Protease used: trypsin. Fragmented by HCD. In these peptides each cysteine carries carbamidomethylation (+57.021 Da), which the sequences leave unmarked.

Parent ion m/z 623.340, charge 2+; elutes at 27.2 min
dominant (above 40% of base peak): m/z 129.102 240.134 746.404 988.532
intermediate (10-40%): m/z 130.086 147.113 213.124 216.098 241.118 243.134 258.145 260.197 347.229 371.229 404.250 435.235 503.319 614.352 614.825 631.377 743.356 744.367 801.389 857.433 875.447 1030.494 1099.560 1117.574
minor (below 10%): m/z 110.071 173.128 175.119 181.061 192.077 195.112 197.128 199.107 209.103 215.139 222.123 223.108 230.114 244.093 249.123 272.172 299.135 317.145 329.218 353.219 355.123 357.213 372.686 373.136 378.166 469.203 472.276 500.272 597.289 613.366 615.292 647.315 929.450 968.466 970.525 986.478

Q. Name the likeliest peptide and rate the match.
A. KELEN(deam)QVGSLK, 99%

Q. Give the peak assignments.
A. 129.10 -> y1-H2O, 130.09 -> y1-NH3, 147.11 -> y1, 215.14 -> internal EL-CO, 240.13 -> b2-H2O, 241.12 -> b2-NH3, 243.13 -> internal EL, 244.09 -> internal N(deam)Q, 258.15 -> b2, 260.20 -> y2, 329.22 -> y3-H2O, 347.23 -> y3, 353.22 -> b3-H2O, 355.12 -> internal EN(deam)Q-H2O, 357.21 -> internal VGSL, 371.23 -> b3, 373.14 -> internal EN(deam)Q, 404.25 -> y4, 472.28 -> a4, 500.27 -> b4, 503.32 -> y5, 597.29 -> b5-H2O, 613.37 -> y6-H2O, 614.35 -> y6-NH3, 614.83 -> prec-NH3²⁺, 615.29 -> b5, 631.38 -> y6, 743.36 -> b6, 746.40 -> y7, 857.43 -> y8-H2O, 875.45 -> y8, 968.47 -> b9-H2O, 970.53 -> y9-H2O, 986.48 -> b9, 988.53 -> y9, 1099.56 -> b10, 1117.57 -> y10
Apparently also in the isolation window: SQTQGPPDYPR [z=2] - 175.12 -> y1, 216.10 -> b2, 272.17 -> y2, 317.15 -> b3, 435.24 -> y3, 647.32 -> y5, 744.37 -> y6, 801.39 -> y7, 929.45 -> y8, 1030.49 -> y9